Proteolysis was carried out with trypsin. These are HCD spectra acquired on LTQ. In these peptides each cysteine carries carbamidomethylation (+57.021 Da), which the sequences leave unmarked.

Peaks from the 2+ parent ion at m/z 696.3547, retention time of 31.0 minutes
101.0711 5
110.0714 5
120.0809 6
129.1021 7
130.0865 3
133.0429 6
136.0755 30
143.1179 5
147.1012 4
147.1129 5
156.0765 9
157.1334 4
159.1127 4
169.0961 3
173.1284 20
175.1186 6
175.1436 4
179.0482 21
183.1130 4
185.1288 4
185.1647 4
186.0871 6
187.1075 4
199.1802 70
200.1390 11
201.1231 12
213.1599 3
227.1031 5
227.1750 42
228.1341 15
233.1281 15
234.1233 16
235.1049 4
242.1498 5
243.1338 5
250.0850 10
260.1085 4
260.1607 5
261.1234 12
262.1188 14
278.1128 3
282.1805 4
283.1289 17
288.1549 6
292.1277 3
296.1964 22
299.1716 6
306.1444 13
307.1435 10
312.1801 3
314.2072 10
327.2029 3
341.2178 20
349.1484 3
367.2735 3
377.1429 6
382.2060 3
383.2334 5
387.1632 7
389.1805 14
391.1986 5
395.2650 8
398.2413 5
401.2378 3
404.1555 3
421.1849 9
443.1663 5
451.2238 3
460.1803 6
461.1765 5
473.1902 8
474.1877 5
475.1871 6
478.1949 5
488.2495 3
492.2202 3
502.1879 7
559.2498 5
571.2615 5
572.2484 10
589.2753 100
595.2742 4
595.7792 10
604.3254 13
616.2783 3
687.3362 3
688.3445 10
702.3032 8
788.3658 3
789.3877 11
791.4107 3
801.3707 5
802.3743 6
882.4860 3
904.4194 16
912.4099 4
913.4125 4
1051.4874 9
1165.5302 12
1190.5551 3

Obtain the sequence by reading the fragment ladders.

In neutral form, the 2+ precursor at m/z 696.3547 has a mass of 1390.695 Da.

Start at 19.018 (water plus a proton) and follow the y series from the C-terminus:
y1 147.1129: +128.0951 = K
y2 307.1435: +160.0306 = C(+57.02)
y3 421.1849: +114.0414 = N
y4 492.2202: +71.0353 = A
y5 589.2753: +97.0551 = P
y6 688.3445: +99.0692 = V
y7 789.3877: +101.0432 = T
y8 904.4194: +115.0317 = D
y9 1051.4874: +147.0680 = F
y10 1165.5302: +114.0428 = N
Subtract the last y ion from the whole peptide (MH+): 226.17 = a mass that would fit L/I + L/I

Take a proton (1.007) as the start and read the b series from the N-terminus:
b2 227.1750: +226.1677 = a mass that would fit L/I + L/I
b3 341.2178: +114.0428 = N

Together the steps give <gap 226.1677>NFDTVPANCK, with each open stretch written as its mass.

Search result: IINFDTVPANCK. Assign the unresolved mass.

II weighs 226.168, for the gap of 226.1677.
The peptide's calculated mass is 1390.691 Da.

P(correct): 0.99
Identified fragments: y1 = 147.1129, y2 = 307.1435, y3 = 421.1849, y4 = 492.2202, y5 = 589.2753, y6 = 688.3445, y7 = 789.3877, y8 = 904.4194, y9 = 1051.4874, y10 = 1165.5302, b2 = 227.1750, b3 = 341.2178, y1-H2O = 129.1021, y1-NH3 = 130.0865, y3-NH3 = 404.1555, y5-NH3 = 572.2484, a2 = 199.1802, int(NFD) = 377.1429, int(VPAN) = 382.2060, int(NFDT) = 478.1949, imm. F = 120.0809, imm. C(cam) = 133.0429